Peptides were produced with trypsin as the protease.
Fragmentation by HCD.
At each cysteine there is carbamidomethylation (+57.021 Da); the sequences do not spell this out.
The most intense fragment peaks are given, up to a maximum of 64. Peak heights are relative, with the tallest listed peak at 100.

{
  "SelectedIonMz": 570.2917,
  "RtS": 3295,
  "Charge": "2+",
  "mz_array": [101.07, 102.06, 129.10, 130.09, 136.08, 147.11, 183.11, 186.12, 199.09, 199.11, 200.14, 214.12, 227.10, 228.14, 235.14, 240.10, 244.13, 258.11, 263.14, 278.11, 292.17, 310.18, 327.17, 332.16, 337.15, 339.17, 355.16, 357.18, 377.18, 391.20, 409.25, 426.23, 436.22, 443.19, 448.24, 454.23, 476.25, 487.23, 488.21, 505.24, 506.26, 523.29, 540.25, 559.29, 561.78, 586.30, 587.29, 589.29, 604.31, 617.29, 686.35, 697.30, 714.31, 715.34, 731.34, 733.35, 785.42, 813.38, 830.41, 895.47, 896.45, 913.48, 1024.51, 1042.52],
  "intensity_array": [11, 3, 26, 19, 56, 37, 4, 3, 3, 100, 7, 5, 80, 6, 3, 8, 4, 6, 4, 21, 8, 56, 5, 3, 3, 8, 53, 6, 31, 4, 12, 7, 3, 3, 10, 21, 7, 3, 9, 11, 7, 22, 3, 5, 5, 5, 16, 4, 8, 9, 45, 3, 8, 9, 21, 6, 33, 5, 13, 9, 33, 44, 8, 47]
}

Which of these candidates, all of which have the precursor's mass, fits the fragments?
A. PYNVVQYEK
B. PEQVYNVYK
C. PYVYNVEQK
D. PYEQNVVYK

Best fit: B

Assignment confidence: 0.99
Peak labels:
- 199.11: a2
- 227.10: b2
- 136.08: Imm-Y
- 310.18: y2
- 355.16: b3
- 1042.52: y8
- 686.35: y5
- 913.48: y7
- 147.11: y1
- 785.42: y6
- 896.45: y7-NH3
- 377.18: int VYN
- 129.10: y1-H2O
- 523.29: y4
- 454.23: b4
- 731.34: b6
- 278.11: int YN
- 130.09: y1-NH3
- 830.41: b7
- 409.25: y3
- 505.24: int QVYN
- 101.07: Imm-Q
- 617.29: b5
- 339.17: int EQV-H2O
- 292.17: y2-H2O
- 1024.51: y8-H2O
- 714.31: b6-NH3
- 240.10: int EQ-H2O
- 426.23: a4
- 476.25: int VYNV
- 200.14: int QV-CO
- 506.26: y4-NH3
- 258.11: int EQ
- 228.14: int QV
- 357.18: int EQV
- 561.78: precursor-NH3++
- 214.12: int NV
- 813.38: b7-NH3
- 327.17: a3
- 391.20: int QVY
- 263.14: int VY
- 102.06: Imm-E
- 540.25: int YNVY
- 186.12: int NV-CO
- 337.15: b3-H2O
- 436.22: b4-H2O
- 235.14: int VY-CO